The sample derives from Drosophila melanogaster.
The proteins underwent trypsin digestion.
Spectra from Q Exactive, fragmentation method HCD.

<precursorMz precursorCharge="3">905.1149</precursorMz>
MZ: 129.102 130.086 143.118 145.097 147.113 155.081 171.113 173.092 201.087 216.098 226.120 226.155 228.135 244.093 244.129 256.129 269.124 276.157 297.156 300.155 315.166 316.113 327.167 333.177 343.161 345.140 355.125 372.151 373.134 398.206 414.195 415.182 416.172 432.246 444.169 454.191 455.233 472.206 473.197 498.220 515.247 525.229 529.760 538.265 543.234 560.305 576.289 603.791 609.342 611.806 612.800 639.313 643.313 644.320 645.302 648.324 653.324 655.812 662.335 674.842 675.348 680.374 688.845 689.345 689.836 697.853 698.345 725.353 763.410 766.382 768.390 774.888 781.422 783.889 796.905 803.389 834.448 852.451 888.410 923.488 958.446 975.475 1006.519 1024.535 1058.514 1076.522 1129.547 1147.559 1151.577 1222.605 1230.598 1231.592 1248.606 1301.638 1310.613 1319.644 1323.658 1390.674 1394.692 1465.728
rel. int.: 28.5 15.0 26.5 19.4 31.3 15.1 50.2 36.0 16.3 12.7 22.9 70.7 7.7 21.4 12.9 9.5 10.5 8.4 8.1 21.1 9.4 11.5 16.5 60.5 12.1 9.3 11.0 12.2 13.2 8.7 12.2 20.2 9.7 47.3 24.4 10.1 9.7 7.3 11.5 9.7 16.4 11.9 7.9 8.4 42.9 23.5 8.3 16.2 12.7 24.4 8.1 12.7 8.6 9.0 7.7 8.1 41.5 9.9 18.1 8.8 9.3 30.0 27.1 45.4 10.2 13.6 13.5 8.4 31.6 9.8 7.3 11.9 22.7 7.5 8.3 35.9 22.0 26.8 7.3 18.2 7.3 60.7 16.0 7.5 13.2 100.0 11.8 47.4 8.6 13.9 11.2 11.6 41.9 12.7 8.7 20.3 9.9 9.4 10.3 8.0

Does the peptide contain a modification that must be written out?
Negative.

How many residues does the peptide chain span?
28 residues in total.

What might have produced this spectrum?
VAEDGAPKPATNATAATATATNEQVGEK, confident

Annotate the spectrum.
147.11: y1 +K
276.16: y2 +E
333.18: y3 +G
432.25: y4 +V
560.31: y5 +Q
689.35: y6 +E
803.39: y7 +N
975.48: y9 +AT
1076.52: y10 +T
1147.56: y11 +A
1248.61: y12 +T
1319.64: y13 +A
1390.67: y14 +A
171.11: b2 +VA
300.16: b3 +E
415.18: b4 +D
472.21: b5 +G
768.39: b8 +APK
1151.58: b12
576.29: b12 2+
1222.61: b13 +A
611.81: b13 2+
1323.66: b14 +T
662.34: b14 2+
1394.69: b15 +A
697.85: b15 2+
1465.73: b16 +A
783.89: b17 2+ +T
129.10: y1-H2O
130.09: y1-NH3
315.17: y3-H2O
958.45: y9-NH3
1058.51: y10-H2O
529.76: y10-H2O 2+
1129.55: y11-H2O
1230.60: y12-H2O
1301.64: y13-H2O
454.19: b5-H2O
525.23: b6-H2O
653.32: b14-H2O 2+
688.85: b15-H2O 2+
774.89: b17-H2O 2+
143.12: a2
145.10: int. AT-CO
155.08: int. AT-H2O
173.09: int. AT
201.09: int. AE
216.10: int. TN
226.12: int. GAP
226.16: int. PK
228.14: int. QV
244.09: int. NE
244.13: int. ATA
316.11: int. AED
345.14: int. TNE
372.15: int. NEQ
373.13: int. AEDG
414.20: int. EQVG
473.20: int. TNEQ
1231.59: y12-H2O isotope

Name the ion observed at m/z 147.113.
m/z 147.113, ion y1, the last residue (K), charge 1+.